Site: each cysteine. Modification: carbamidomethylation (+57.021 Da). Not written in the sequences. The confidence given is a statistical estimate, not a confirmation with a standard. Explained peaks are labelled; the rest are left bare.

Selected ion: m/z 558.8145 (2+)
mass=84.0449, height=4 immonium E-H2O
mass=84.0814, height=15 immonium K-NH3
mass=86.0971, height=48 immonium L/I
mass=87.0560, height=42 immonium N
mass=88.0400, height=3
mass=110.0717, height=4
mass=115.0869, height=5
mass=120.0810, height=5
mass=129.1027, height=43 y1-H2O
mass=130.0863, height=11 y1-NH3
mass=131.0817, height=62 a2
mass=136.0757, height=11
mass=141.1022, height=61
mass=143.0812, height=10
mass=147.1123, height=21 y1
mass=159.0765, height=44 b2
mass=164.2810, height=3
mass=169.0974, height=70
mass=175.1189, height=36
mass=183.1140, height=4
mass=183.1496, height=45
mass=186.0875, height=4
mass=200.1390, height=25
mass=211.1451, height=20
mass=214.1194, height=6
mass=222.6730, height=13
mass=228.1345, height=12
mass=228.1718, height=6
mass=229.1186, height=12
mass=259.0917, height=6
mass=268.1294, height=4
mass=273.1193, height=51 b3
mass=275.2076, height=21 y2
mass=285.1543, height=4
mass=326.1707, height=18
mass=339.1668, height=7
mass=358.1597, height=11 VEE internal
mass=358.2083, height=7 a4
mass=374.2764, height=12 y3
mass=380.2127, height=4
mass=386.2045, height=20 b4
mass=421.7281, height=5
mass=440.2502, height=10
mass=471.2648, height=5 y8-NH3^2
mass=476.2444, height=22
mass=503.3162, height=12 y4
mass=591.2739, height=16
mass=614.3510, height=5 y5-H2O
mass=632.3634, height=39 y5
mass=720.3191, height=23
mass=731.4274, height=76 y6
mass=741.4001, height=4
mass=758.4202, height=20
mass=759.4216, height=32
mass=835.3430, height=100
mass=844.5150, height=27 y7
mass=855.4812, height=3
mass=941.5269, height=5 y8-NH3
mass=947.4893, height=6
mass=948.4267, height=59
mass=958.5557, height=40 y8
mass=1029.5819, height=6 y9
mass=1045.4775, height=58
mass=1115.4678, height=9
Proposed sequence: SANLVEEVKK (confidence 99%)
Modified residues: none; Molecular formula: C48H85N13O17; Calculated mass: 1115.6186 Da; Precursor error: -3.8 ppm; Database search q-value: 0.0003; Taxon: Verticillium dahliae; Residues the ladder does not order: none

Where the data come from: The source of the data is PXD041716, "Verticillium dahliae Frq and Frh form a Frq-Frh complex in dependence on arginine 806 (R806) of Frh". Origin (species): Verticillium dahliae JR2. Sample details: strain: JR2; material: mycelium; medium: simulated xylem medium; time: 2 days; extract: GFP pull-down eluate. The proteins underwent trypsin digestion. Spectra were acquired on Q Exactive HF. Peaks come from MaxQuant's processed lists, in which most multiply charged fragments are given as 1+.